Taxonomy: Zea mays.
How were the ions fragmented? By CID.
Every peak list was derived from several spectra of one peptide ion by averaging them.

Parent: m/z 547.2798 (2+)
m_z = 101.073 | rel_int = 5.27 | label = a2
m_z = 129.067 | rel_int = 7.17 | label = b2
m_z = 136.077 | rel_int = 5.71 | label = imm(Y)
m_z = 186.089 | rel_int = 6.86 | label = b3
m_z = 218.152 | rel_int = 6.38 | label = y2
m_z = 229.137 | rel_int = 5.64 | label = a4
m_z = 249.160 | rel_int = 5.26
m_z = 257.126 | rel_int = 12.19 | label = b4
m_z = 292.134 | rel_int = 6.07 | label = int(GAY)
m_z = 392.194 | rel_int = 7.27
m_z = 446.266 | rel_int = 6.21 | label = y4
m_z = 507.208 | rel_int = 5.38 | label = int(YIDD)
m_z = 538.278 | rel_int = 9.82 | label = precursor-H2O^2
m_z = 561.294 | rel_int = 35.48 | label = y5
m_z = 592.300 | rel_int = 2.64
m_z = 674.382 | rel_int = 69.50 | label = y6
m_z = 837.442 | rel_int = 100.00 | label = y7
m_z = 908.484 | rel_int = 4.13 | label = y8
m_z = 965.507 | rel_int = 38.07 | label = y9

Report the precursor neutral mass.
First m/z − 1.00728, then × 2: 1092.545 Da.

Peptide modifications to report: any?
No reportable modification.

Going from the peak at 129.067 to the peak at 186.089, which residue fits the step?
A residue mass of 57.021, that of glycine (G), matches the observed gap of 57.022.

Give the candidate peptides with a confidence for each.
GAGAYIDDIAK - 99%

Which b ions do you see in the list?
b2, b3 and b4.

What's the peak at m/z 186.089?
Peak m/z 186.089 -> b3: the first 3 residues (GAG), charge 1+.

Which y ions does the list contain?
y2, y4, y5, y6, y7, y8 and y9.

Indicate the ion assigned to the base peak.
That's y7 at m/z 837.442, in other words the last 7 residues (YIDDIAK), charge 1+.